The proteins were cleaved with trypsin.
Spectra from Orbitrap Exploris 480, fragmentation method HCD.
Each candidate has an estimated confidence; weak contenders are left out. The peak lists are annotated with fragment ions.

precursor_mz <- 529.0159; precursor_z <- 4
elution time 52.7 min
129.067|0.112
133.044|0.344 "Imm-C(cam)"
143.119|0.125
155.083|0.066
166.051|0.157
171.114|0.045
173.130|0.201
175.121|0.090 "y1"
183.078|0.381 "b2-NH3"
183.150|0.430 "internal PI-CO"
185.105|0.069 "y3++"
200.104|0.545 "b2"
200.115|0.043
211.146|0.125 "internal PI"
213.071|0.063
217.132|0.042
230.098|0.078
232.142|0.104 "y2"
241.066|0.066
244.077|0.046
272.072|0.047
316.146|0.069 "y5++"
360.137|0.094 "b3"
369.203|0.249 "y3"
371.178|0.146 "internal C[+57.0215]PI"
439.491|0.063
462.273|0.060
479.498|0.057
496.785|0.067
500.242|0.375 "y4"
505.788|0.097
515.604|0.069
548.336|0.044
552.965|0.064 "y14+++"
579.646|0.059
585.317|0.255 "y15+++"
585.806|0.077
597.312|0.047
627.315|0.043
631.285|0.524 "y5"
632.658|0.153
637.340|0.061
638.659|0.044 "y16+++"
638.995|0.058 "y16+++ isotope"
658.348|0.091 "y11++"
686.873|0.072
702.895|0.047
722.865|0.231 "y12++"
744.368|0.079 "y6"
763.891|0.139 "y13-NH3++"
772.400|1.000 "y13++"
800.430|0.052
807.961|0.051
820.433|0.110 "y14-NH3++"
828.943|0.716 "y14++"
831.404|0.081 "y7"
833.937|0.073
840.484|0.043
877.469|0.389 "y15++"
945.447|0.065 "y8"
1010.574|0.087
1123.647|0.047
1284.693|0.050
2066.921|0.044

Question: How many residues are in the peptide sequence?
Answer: Length: 18 residues.

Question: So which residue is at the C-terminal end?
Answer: Residue: arginine (R).

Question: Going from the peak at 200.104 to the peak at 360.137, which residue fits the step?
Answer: A residue mass of 160.031, that of cysteine (C) with carbamidomethylation, matches the observed gap of 160.033.

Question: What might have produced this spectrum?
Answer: AQC[+57.0215]PIVERLTNSLMMHGR
Confidence in the match: near certain, 99%
Competing matches: none

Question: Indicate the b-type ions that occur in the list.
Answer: b2 and b3.

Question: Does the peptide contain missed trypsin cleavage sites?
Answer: 1; cleavage was missed after R8.